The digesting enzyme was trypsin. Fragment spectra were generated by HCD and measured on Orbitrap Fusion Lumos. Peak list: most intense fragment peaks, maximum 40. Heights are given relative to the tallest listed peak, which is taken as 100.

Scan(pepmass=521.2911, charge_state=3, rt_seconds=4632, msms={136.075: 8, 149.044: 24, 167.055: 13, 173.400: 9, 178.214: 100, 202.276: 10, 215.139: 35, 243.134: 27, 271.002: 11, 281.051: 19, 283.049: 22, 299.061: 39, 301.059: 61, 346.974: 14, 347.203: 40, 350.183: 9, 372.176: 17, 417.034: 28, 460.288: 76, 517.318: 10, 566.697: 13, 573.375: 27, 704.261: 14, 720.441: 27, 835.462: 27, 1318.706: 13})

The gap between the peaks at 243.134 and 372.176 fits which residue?
Gap: 129.042 | Match: glutamate (E) | Residue mass: 129.043

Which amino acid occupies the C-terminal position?
Arginine [R].

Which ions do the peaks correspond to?
a2	215.139
b2	243.134
y3	347.203
b3	372.176
y4	460.288
y5	573.375
y6	720.441
y7	835.462

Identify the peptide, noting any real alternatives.
IEEIK(+114.04)DFLLTAR (very high)

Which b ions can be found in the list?
b2 and b3.

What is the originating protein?
Large ribosomal subunit protein eL38 (RPL38, P63173), residues 5 to 16.